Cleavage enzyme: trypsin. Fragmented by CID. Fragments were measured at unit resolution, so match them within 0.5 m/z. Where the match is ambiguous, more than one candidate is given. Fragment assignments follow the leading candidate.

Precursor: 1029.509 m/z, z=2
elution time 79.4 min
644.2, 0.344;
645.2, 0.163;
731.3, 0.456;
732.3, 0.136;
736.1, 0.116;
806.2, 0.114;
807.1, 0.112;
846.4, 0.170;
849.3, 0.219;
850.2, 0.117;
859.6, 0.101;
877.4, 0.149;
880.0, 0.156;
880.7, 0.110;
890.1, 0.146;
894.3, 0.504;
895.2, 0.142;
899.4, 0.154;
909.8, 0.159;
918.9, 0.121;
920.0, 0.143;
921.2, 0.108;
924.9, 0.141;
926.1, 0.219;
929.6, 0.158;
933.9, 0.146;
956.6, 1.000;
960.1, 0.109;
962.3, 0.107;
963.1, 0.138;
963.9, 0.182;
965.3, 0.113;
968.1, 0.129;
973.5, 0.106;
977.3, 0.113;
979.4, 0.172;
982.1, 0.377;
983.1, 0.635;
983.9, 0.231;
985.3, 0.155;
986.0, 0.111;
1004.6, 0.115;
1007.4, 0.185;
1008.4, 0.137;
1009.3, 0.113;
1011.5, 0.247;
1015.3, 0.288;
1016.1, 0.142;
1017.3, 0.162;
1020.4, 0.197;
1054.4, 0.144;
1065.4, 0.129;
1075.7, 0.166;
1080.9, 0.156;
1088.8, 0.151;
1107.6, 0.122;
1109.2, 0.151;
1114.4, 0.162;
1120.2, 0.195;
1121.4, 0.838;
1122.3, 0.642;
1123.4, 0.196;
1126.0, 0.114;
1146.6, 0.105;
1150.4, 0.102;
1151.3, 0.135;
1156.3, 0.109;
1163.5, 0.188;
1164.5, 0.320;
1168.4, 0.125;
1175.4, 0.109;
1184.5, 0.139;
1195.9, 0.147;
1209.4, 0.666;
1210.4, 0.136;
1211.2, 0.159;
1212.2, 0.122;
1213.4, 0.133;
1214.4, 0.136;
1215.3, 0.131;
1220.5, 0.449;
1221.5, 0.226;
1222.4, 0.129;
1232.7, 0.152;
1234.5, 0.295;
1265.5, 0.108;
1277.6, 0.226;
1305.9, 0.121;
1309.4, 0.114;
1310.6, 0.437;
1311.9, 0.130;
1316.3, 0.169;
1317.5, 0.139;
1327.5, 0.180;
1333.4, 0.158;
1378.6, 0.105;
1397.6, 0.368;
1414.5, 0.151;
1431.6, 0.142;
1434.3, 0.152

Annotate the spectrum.
1121.4  y10
1122.3  y10 isotope
894.3  y8
731.3  y7
1397.6  y12
644.2  y6
1164.5  b10
1234.5  y11
1020.4  p-H2O++
1007.4  y9
1327.5  b11
645.2  y6 isotope
1414.5  b12
895.2  y8 isotope
1008.4  y9 isotope
732.3  y7 isotope
806.2  b7-H2O

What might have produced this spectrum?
{"ISEDCLYLNIYSPADLTK": "secure"}

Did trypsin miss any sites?
No site was missed.

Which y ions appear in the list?
y6, y7, y8, y9, y10, y11 and y12.

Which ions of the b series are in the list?
b10, b11 and b12.

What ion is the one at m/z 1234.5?
Ion: y11. m/z: 1234.5. Corresponds to the last 11 residues (LNIYSPADLTK), charge 1+.